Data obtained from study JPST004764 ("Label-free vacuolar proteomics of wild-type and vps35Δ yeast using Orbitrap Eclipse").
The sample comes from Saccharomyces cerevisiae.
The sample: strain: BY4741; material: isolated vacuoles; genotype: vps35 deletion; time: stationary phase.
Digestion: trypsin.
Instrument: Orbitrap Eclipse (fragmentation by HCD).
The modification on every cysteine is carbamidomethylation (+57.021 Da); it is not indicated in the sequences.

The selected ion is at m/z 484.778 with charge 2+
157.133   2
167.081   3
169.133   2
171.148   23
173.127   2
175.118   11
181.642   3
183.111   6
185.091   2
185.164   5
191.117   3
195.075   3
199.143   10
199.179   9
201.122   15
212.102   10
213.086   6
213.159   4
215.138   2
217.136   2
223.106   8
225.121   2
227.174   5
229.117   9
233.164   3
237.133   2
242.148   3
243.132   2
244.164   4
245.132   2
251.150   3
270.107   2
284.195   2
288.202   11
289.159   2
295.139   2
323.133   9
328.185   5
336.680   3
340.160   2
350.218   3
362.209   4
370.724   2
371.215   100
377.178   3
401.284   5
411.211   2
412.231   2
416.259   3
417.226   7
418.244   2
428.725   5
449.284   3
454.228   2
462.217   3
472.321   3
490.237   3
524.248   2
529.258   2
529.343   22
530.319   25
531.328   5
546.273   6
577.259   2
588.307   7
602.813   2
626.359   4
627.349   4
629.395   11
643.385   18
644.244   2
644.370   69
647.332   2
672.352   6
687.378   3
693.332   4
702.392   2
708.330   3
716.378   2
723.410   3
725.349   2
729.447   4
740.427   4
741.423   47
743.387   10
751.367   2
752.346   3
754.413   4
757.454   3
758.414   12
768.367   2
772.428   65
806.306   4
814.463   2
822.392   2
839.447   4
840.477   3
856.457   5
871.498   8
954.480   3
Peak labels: 175.12: y1+ +R | 288.20: y2+ +L | 401.28: y3+ +I | 472.32: y4+ +A | 529.34: y5+ +G | 643.39: y6+ +N | 370.72: y7++ +P | 229.12: b2+ +ID | 626.36: y6-NH3+ | 723.41: y7-NH3+ | 362.21: y7-NH3++ | 201.12: a2+
ID: IDPNGAILR
Assignment confidence: 90%
Molecular formula: C42H73N13O13; Monoisotopic mass: 967.5451 Da; Protein match: Phosphatidylinositol 3-kinase VPS34 (VPS34, P22543)
Apparently also in the isolation window: SYLHDHIVWER [z=3] - 490.24: y3+ | 702.39: y5+ | 839.45: y6+ | 954.48: y7+